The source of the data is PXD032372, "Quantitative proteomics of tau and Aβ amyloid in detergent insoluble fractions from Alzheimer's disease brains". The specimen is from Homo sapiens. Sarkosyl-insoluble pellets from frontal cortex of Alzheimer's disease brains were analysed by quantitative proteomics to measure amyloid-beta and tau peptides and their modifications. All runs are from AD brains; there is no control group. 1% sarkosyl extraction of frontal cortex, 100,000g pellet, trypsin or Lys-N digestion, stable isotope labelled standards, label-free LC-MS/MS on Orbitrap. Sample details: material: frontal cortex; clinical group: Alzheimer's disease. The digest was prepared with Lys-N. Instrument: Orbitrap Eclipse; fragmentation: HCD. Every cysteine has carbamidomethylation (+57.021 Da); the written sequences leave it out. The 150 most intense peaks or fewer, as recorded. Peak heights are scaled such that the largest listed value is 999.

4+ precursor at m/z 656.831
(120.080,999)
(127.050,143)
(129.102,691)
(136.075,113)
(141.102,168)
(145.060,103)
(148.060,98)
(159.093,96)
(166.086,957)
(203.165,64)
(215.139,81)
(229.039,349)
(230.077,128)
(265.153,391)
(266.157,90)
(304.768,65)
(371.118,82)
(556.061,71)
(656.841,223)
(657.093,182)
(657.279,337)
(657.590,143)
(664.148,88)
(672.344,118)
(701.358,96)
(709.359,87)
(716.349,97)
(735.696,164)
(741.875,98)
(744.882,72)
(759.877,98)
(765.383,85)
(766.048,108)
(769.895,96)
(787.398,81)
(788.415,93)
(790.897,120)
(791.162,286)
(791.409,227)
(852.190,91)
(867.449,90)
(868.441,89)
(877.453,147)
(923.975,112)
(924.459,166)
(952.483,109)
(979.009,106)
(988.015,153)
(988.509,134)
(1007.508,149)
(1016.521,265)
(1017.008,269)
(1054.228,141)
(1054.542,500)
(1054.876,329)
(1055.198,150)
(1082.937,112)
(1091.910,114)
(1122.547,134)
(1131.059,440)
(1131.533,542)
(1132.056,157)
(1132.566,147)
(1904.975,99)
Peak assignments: 166.086 = y1+; 265.153 = y2+; 867.449 = b15++; 923.975 = b16++; 952.483 = b17++; 988.015 = b18++; 1016.521 = b19++; 716.349 = b20+++; 1131.059 = b22++; 787.398 = b23+++; 868.441 = b8-NH3+; 979.009 = b18-H2O++; 1007.508 = b19-H2O++; 1122.547 = b22-NH3++; 230.077 = int. GN[+0.9840]G; 120.080 = imm F; 266.157 = y2+ 13C; 988.509 = b18++ 13C
Sequence: KVGELKDDDFEKISELGAGN[+0.9840]GGVVF
Confidence in the match: likely